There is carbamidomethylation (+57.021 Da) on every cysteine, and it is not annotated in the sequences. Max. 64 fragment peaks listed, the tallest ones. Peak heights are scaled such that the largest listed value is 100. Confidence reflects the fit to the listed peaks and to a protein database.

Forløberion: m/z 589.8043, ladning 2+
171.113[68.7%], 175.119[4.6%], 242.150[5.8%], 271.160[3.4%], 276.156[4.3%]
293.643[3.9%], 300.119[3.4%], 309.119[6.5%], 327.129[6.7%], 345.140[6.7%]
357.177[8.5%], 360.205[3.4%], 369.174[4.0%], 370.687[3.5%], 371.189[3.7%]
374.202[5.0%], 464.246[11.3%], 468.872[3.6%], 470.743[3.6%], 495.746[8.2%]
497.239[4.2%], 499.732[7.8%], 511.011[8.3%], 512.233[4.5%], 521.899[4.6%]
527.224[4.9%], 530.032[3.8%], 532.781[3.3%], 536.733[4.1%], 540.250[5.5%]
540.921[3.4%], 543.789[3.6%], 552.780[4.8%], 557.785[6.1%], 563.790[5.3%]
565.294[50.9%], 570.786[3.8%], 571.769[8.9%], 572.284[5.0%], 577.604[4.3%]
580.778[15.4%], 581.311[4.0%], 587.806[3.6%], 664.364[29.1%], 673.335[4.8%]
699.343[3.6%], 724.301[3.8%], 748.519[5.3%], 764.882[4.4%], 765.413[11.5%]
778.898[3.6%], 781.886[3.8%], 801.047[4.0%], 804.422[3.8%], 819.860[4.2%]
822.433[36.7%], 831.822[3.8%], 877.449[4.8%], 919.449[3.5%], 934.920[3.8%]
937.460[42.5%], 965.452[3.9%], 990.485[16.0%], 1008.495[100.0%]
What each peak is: 1008.495: y10, 171.113: b2, 565.294: y5, 937.460: y9, 822.433: y8, 664.364: y6, 990.485: y10-H2O, 765.413: y7, 464.246: y4, 357.177: b4, 495.746: y10-H2O++, 345.140: int ADGT, 242.150: b3, 374.202: y7-H2O++, 175.119: y1, 497.239: b6-H2O, 804.422: y8-H2O, 919.449: y9-H2O
First choice: AVADGTVTSTTR
How sure: 99%
Modified residues: none | Calculated mass: 1177.5939 Da | Mass error: +0.1 ppm | Share of listed intensity explained: 66% | Bond coverage: 8 of 11 | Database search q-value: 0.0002 | Taxon: Toxoplasma gondii | Observed mass: 1177.594 Da | Order not shown by the fragments: A1-V2, S9-T11

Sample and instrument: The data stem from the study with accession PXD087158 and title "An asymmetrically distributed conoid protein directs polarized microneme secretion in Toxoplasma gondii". Taxonomy: Toxoplasma gondii ME49. Sample details: extract: streptavidin enrichment of biotinylated proteins, in-gel tryptic digest. The protease used was trypsin.